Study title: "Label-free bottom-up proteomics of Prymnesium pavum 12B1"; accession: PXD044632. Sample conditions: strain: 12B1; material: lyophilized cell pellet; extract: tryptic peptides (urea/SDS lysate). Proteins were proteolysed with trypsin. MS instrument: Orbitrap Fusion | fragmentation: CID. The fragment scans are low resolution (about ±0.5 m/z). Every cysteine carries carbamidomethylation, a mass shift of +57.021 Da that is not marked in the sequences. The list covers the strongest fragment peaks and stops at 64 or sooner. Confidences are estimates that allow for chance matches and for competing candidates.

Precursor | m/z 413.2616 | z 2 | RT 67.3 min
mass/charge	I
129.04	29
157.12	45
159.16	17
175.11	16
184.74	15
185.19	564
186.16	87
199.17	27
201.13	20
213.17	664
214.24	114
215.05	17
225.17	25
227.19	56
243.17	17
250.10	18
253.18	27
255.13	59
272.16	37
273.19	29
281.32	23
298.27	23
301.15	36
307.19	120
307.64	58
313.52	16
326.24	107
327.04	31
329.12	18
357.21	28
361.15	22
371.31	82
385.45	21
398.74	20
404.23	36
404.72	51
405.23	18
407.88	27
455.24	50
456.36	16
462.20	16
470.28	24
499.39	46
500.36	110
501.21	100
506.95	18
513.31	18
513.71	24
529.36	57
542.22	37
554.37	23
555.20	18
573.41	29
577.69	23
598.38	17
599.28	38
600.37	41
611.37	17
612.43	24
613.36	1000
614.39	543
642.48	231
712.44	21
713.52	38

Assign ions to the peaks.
[(175.11, "y1"), (272.16, "y2"), (371.31, "y3"), (500.36, "y4"), (613.36, "y5"), (307.19, "y5++"), (213.17, "b2"), (326.24, "b3"), (455.24, "b4"), (554.37, "b5"), (157.12, "y1-H2O"), (255.13, "y2-NH3"), (185.19, "a2"), (298.27, "a3"), (456.36, "b4 isotope")]

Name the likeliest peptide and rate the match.
VLLEVPR
Probability correct: 98%

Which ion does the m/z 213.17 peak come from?
m/z: 213.17 | Ion: b2 | Description: the first 2 residues (VL), charge 1+

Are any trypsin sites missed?
No.